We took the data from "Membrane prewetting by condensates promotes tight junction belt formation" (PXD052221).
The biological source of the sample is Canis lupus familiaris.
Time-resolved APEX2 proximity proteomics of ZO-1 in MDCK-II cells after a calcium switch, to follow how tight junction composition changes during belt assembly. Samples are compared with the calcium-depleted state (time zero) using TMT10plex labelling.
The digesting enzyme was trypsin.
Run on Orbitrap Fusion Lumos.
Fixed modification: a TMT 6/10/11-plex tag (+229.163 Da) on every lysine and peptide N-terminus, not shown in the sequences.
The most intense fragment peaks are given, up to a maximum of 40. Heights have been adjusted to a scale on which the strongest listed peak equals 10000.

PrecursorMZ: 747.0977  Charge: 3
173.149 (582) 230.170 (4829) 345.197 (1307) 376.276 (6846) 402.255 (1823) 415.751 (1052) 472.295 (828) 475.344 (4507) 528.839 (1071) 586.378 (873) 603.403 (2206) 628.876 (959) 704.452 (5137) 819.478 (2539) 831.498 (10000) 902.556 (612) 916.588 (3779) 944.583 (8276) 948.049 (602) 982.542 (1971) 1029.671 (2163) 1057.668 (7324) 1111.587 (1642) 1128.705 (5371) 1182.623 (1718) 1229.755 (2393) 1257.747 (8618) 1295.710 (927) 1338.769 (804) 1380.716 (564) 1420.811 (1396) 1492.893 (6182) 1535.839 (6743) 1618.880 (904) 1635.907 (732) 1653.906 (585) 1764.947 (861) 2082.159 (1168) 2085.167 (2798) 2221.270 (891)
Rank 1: DKEIIAEYDTQVK
Reliability: firm
PTMs: only the fixed ones; Monoisotopic mass: 2238.2716 Da; Precursor mass error: -0.1 ppm; Share of listed intensity explained: 82%; Cleavages seen: 11 of 12; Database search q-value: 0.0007; Observed mass: 2238.271 Da
Matched peaks: 230.170 [whole tag] | 345.197 [b1] | 376.276 [y1] | 475.344 [y2] | 586.378 [y3-NH3] | 603.403 [y3] | 704.452 [y4] | 819.478 [y5] | 831.498 [b3] | 916.588 [a4] | 944.583 [b4] | 948.049 [y12++] | 982.542 [y6] | 1029.671 [a5] | 1057.668 [b5] | 1111.587 [y7] | 1128.705 [b6] | 1182.623 [y8] | 1229.755 [a7] | 1257.747 [b7] | 1295.710 [y9] | 1420.811 [b8] | 1535.839 [b9] | 1618.880 [b10-H2O] | 1764.947 [b11]